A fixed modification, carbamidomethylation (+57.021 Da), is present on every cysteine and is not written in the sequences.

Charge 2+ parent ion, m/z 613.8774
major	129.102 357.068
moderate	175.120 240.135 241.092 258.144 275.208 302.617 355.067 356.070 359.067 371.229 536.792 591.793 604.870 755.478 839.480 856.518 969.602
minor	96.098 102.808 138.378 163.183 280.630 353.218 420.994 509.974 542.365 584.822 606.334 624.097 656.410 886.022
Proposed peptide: EKLTVNGPIKK, secure
PTMs: none | Formula: C55H99N15O16 | Intensity explained: 50% | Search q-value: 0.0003 | Protein: CENP-V/GFA domain-containing protein (ASPBRDRAFT_131017, A0A1L9UD32) | Species: Aspergillus brasiliensis
Assignments:
129.102  y1-H2O+
240.135  b2-H2O+
856.518  y8+
969.602  y9+
755.478  y7+
371.229  b3+
258.144  b2+
604.870  precursor-H2O++
275.208  y2+
542.365  y5+
656.410  y6+
353.218  b3-H2O+

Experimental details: Sample origin: Aspergillus brasiliensis CBS 101740. Sample details: strain: CBS 101740; material: conidia; treatment: pulsed light; dose: 1.24 J/cm2. Digestion enzyme: trypsin. Source instrument: Q Exactive HF.